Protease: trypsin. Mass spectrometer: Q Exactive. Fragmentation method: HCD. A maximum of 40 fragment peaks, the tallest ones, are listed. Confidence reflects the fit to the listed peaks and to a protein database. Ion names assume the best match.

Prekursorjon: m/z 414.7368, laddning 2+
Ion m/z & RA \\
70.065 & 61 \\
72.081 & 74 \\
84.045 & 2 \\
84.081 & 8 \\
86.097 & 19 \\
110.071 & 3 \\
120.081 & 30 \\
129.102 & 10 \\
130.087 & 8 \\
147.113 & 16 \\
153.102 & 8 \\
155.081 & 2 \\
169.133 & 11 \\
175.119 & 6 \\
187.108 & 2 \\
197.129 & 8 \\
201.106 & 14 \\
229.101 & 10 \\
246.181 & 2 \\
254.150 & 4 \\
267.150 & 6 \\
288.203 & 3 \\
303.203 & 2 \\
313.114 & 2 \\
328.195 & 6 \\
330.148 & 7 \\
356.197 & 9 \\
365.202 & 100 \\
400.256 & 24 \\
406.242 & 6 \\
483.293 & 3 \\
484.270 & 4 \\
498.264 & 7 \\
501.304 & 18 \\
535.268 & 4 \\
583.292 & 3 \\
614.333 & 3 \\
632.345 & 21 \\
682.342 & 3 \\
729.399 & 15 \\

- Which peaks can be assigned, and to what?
  y1 +K = 147.113, y2 +V = 246.181, y3 +G = 303.203, y4 +P = 400.256, y5 +T = 501.304, y6 +M = 632.345, y7 +P = 729.399, y7++ = 365.202, b2 +VP = 197.129, b6 = 583.292, y1-H2O = 129.102, y1-NH3 = 130.087, y5-H2O = 483.293, y6-H2O = 614.333, y7-H2O++ = 356.197, a2 = 169.133, int. PG = 155.081, int. PM-CO = 201.106, int. PM = 229.101, int. PGV = 254.150, int. PMT = 330.148, P immonium = 70.065, V immonium = 72.081, K-NH3 immonium = 84.081

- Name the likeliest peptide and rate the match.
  {"VPMTPGVK": "very high, 99%"}